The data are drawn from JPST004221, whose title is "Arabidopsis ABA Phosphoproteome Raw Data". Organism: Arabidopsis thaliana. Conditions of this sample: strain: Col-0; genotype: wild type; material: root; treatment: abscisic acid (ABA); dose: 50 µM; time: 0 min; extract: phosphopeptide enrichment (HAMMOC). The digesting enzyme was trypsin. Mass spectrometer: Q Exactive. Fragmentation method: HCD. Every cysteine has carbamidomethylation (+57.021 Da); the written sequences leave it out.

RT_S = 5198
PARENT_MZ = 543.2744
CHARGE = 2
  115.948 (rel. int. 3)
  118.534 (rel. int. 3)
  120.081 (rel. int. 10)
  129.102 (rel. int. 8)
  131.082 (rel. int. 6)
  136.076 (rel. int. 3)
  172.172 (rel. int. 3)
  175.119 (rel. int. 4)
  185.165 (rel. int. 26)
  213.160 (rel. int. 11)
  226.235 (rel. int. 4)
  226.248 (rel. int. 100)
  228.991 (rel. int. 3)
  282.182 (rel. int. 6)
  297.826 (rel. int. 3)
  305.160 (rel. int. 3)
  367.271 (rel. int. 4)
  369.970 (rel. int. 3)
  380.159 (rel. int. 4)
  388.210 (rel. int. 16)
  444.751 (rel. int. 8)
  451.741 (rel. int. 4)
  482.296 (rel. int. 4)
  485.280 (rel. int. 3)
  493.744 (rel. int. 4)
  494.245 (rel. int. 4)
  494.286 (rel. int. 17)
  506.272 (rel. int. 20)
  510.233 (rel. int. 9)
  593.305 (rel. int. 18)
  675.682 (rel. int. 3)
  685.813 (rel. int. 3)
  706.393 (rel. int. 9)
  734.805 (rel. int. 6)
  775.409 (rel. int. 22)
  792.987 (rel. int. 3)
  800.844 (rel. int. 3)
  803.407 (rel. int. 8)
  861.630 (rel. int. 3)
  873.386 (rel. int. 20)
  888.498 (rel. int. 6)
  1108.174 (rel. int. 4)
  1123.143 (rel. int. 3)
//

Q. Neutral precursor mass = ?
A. The calculation (m/z − 1.00728) × 2 returns 1084.534 Da.

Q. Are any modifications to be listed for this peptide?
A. Yes. On the peptide: phosphorylation on S3.

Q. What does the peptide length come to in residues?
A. Number of residues: 9.

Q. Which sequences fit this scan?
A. VLS[Phospho]LSPSFR
How sure: very high, 99%

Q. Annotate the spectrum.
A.
a2: 185.17
y7-98: 775.41
y7: 873.39
y4: 506.27
y5: 593.31
prec-98^2: 494.29
y7-98^2: 388.21
b2: 213.16
imm. F: 120.08
y6: 706.39
y8-98^2: 444.75
y8-98: 888.50
b3-98: 282.18
b3: 380.16
y8^2 isotope: 494.25
b5-98: 482.30
y1: 175.12
y8^2: 493.74
y2-17: 305.16

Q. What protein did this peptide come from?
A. Probable alpha,alpha-trehalose-phosphate synthase [UDP-forming] 8 (TPS8, Q0WUI9), residues 562 to 570; number of other genes with the same peptide: 5.

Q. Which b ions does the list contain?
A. b2 and b3.

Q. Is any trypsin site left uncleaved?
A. Missed cleavages: none.

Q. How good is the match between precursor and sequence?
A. The theoretical m/z is 543.2732, which gives an error of +2.2 ppm.